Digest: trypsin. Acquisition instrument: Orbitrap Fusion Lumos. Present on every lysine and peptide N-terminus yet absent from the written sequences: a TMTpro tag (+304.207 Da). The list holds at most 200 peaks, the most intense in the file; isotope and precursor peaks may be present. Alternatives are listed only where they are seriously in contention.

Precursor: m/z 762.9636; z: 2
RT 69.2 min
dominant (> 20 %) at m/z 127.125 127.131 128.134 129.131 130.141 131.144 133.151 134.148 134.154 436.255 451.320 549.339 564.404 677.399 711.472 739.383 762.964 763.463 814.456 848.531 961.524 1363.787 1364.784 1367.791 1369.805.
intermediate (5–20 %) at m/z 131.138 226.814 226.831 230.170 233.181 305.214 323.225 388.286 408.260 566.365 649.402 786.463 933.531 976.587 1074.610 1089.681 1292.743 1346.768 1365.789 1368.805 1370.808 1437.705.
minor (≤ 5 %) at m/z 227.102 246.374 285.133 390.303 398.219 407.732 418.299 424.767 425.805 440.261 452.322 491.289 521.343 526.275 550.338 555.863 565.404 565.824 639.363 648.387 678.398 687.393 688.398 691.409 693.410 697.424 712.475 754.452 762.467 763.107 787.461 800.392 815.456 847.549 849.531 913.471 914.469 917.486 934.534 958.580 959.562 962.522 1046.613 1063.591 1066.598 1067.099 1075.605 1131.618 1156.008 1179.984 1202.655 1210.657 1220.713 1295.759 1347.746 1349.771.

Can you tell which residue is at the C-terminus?
Residue: lysine (K).

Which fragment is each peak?
451.320 = y1; 564.404 = y2; 711.472 = y3; 848.531 = y4; 424.767 = y4++; 976.587 = y5; 1089.681 = y6; 436.255 = b1; 549.339 = b2; 677.399 = b3; 814.456 = b4; 407.732 = b4++; 961.524 = b5; 1074.610 = b6; 959.562 = y5-NH3; 408.260 = a1; 521.343 = a2; 649.402 = a3; 786.463 = a4; 933.531 = a5; 1046.613 = a6; 754.452 = precursor-NH3++; 762.964 = precursor++; 285.133 = HF internal; 398.219 = HFI internal; 526.275 = LQHF internal; 305.214 = cleaved tag; 127.125 = reporter ion; 127.131 = reporter ion; 128.134 = reporter ion; 129.131 = reporter ion; 130.141 = reporter ion; 131.138 = reporter ion; 131.144 = reporter ion; 133.151 = reporter ion; 134.148 = reporter ion; 134.154 = reporter ion; 452.322 = y1 iso1; 550.338 = b2 iso1; 565.404 = y2 iso1; 678.398 = b3 iso1; 712.475 = y3 iso1; 763.463 = precursor++ iso1; 787.461 = a4 iso1; 815.456 = b4 iso1; 849.531 = y4 iso1; 934.534 = a5 iso1; 962.522 = b5 iso1; 1075.605 = b6 iso1

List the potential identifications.
MLQHFIK
Confidence: high
Runners-up: none found

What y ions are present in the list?
y1, y2, y3, y4, y5 and y6.

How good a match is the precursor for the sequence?
Error in ppm: -1.1 (calculated m/z 762.9644).

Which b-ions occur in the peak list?
b1, b2, b3, b4, b5 and b6.

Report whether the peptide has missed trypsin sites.
The peptide contains none.